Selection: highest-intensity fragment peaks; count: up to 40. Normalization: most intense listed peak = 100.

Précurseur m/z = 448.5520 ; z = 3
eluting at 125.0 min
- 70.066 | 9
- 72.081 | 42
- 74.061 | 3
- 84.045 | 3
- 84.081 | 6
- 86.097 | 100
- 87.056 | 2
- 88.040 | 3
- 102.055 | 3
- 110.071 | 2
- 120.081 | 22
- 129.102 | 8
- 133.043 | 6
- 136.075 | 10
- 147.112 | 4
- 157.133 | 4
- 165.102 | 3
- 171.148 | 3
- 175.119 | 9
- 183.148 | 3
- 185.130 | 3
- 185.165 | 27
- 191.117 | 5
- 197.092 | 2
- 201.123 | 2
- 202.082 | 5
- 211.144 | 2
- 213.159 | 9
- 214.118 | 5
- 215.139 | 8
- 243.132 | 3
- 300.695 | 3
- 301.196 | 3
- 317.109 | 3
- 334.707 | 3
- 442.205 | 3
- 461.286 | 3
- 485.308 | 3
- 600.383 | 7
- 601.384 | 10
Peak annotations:
175.119  y1
461.286  y4
442.205  y7++
243.132  b2
215.139  a2
74.061  immonium T
84.045  immonium E-H2O
84.081  immonium K-NH3
86.097  immonium L/I
88.040  immonium D
102.055  immonium E
120.081  immonium F
133.043  immonium C(cam)
Putative IDs: {"LEAFC(cam)FDGTKR": 0.90}
Theoretical neutral mass: 1342.6340 Da
Mass error: +0.1 ppm
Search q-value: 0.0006
Precursor neutral mass: 1342.634 Da
Order not shown by the fragments: L1-E2, A3-F4, C5-D7, G8-K10

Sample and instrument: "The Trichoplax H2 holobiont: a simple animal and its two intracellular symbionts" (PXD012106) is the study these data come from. The sample analysed here came from Trichoplax sp. H2. The sample: material: whole animals. The proteins underwent trypsin digestion. Spectra were recorded on Q Exactive using HCD fragmentation.